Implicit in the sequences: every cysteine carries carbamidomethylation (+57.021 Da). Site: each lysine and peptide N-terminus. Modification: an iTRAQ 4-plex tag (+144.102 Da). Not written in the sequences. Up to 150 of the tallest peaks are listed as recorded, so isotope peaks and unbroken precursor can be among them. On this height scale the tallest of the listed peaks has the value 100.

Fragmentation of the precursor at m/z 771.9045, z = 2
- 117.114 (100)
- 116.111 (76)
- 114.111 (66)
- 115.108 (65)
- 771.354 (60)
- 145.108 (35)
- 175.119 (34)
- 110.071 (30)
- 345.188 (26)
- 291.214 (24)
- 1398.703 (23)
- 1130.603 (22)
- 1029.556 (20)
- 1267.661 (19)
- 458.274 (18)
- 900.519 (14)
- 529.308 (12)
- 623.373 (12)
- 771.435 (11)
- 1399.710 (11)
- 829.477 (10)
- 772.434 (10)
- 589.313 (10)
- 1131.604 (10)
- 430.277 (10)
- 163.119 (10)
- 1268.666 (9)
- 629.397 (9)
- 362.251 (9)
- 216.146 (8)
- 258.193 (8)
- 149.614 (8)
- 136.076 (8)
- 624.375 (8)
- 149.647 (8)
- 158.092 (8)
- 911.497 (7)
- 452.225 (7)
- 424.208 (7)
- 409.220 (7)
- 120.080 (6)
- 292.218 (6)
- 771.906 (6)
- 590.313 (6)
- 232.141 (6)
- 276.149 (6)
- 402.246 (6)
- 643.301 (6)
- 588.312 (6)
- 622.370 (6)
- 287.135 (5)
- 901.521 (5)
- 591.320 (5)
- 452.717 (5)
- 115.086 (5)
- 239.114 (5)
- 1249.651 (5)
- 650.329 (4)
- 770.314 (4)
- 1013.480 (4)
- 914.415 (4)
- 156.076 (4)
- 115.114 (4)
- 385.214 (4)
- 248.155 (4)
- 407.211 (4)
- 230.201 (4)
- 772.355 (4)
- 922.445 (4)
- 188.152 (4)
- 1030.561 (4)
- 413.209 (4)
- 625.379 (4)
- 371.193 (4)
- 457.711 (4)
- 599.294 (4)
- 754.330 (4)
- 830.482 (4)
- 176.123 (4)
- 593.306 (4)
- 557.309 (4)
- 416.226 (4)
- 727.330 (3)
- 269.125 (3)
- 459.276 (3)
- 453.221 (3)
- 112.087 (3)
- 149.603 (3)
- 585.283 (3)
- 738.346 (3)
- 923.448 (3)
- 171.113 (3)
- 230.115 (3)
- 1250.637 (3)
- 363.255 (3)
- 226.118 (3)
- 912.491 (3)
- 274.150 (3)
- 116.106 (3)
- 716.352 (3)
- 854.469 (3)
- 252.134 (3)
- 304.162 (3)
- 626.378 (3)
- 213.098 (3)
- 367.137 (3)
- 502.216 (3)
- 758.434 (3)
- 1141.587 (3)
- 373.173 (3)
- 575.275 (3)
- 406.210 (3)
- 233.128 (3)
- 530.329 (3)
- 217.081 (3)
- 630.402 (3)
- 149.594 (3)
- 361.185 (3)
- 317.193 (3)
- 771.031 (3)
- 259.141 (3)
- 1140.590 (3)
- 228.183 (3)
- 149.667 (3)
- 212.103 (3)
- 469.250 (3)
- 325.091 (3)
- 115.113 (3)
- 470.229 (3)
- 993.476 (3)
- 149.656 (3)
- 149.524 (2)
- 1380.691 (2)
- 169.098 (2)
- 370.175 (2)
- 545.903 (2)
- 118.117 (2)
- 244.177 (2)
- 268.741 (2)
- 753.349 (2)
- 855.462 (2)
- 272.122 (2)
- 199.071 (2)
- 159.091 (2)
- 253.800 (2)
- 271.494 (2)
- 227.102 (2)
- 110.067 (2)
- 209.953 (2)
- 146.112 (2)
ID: MHTEAAEVLLER
Conf.: 99%
Not ruled out: -
Formula: C63[13C]3H111N18[15N]O21S | Theoretical neutral mass: 1541.7994 Da | Protein: 3-hydroxyisobutyryl-CoA hydrolase, mitochondrial (Hibch, Q8QZS1) | Residues: 30-41 | Taxon: Mus musculus | Measured neutral mass: 1541.794 Da | Residues whose order the peaks leave open: none
Peaks accounted for: immonium H 110.07, immonium R-17 112.09, tag reporter 114.11, tag reporter 115.11, tag reporter 115.11, tag reporter 115.11, tag reporter 116.11, tag reporter 116.11, tag reporter 117.11, tag reporter isotope 118.12, tag ion 145.11, tag ion isotope 146.11, y1-17 158.09, y1 175.12, y1 isotope 176.12, a1 248.16, internal-EAA 272.12, b1 276.15, y2-17 287.14, y2 304.16, internal-AAEV 371.19, internal-TEAA 373.17, a2 385.21, b2 413.21, b7(2+) 457.71, y4 530.33, y5 629.40, y5 isotope 630.40, b4 643.30, y6 758.43, p(2+) 771.91, y7 829.48, y7 isotope 830.48, y8 900.52, y8 isotope 901.52, b7 914.42, b8 1013.48, y9 1029.56, y9 isotope 1030.56, y10 1130.60, y10 isotope 1131.60, y11-18 1249.65, y11-17 1250.64, y11 1267.66, y11 isotope 1268.67

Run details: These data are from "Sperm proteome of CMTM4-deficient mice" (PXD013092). Sample source (organism): Mus musculus. Conditions of this sample: material: sperm; itraq mix: Cmtm4 knockout and wild type. Enzyme: trypsin. The spectra were recorded on Q Exactive.